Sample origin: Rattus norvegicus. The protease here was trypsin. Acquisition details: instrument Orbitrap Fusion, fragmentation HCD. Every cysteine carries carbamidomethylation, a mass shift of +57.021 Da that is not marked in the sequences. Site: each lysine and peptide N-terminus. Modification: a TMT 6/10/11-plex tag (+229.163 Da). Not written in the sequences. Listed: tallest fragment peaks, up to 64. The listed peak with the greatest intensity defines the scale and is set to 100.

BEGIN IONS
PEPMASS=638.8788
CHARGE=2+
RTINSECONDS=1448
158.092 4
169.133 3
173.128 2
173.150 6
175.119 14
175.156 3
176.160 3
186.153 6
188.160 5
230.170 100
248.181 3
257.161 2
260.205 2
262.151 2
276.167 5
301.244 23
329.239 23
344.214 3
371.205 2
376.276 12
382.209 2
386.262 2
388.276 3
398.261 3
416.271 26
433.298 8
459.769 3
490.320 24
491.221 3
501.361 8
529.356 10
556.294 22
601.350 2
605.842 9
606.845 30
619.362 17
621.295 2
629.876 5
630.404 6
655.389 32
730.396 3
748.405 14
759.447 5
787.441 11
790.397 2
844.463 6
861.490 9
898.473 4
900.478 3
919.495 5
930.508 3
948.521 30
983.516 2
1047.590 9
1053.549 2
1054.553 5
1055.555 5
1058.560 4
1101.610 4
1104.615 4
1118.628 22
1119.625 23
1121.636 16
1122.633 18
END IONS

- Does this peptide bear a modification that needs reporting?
  The answer is no.

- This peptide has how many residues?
  The peptide has 8 residues.

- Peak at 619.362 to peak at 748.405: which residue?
  The match is glutamate (E): gap 129.043, residue mass 129.043.

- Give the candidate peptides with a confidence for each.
  VSLEEGGK, probability 99%

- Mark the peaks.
  intact tag 230.170
a1 301.244
b1 329.239
y1 376.276
a2 388.276
b2-H2O 398.261
b2 416.271
y2 433.298
y3 490.320
a3 501.361
b3 529.356
y4-H2O 601.350
y4 619.362
p-H2O^2+ 629.876
y5-H2O 730.396
y5 748.405
a5 759.447
b5 787.441
b6 844.463
y6 861.490
y7-H2O 930.508
y7 948.521

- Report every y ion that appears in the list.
  y1, y2, y3, y4, y5, y6 and y7.

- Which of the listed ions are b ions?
  b1, b2, b3, b5 and b6.

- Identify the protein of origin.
  Protein Aster-A (Gramd1a, Q3KR56), residues 539 to 546.

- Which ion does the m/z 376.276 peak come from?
  The ion observed at m/z 376.276 is y1. It represents the last residue (K), charge 1+.